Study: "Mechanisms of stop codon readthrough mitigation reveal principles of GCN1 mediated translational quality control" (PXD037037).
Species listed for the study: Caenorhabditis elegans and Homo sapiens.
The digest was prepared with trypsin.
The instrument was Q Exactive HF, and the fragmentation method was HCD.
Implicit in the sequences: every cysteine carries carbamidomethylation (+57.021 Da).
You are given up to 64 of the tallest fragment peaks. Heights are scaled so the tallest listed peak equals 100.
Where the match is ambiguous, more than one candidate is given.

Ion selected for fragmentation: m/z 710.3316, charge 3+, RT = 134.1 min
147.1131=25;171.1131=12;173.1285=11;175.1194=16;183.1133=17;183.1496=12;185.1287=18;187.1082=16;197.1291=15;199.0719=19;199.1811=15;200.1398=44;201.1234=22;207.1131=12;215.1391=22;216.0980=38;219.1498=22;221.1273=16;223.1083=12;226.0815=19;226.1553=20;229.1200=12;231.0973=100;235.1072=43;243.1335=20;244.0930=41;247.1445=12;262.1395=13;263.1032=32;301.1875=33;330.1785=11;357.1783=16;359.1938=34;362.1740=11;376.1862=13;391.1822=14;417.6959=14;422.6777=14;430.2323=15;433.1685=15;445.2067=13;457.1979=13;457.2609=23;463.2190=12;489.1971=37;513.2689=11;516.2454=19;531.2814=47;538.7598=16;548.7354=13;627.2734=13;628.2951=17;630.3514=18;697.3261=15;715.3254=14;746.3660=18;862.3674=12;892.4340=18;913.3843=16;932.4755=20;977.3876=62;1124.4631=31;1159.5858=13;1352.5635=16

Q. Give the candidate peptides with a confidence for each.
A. KPTADDSM(+15.99)DFLDFVTAKPD - 99%

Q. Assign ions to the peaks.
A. 226.1553 -> b2; 231.0973 -> y2; 301.1875 -> internal TAK; 359.1938 -> y3; 362.1740 -> internal DFV; 376.1862 -> internal DFL; 422.6777 -> b8-H2O 2+; 430.2323 -> y4; 463.2190 -> internal DFVT; 489.1971 -> b9 2+; 513.2689 -> b5; 531.2814 -> y5; 628.2951 -> b6; 630.3514 -> y6; 697.3261 -> b7-H2O; 715.3254 -> b7; 862.3674 -> b8; 892.4340 -> y8; 977.3876 -> b9; 1124.4631 -> b10; 1352.5635 -> b12